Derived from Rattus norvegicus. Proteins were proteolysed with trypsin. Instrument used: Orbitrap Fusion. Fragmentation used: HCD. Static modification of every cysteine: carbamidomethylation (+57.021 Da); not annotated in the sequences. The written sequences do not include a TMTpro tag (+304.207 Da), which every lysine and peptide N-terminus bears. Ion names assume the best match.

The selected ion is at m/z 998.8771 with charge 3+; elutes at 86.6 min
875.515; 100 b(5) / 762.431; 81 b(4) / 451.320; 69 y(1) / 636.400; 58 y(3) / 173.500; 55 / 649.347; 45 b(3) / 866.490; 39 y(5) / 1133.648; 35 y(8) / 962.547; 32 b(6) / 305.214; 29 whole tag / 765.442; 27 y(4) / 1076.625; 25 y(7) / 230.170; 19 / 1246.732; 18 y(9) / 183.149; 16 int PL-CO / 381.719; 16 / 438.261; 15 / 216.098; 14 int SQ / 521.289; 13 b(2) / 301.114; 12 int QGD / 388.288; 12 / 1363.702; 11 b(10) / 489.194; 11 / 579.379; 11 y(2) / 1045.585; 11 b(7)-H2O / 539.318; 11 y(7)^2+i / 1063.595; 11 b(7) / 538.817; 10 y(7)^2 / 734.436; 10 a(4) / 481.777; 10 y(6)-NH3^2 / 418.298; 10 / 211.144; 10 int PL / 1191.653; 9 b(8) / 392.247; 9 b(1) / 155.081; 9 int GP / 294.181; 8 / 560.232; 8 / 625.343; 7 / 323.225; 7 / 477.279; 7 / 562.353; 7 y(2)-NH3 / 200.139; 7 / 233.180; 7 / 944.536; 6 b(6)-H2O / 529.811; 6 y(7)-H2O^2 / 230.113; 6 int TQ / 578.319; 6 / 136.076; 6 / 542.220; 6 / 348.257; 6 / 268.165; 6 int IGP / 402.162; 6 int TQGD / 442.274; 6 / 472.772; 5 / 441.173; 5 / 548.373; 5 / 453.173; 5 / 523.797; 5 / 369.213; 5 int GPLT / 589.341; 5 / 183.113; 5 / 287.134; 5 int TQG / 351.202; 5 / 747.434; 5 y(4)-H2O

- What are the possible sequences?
  SEQLLSTQGDASQVIGPLTEGQK, near certain, 99%

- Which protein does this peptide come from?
  Conserved oligomeric Golgi complex subunit 5 (Cog5, A0A8I6G993), residues 522 to 544; number of other genes with the same peptide: 1.

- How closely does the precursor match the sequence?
  The theoretical m/z is 998.8795, which gives an error of -2.4 ppm.

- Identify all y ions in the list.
  y1, y2, y3, y4, y5, y7, y8 and y9.

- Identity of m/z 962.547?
  For m/z 962.547, the assignment is b(6): the first 6 residues (SEQLLS), charge 1+.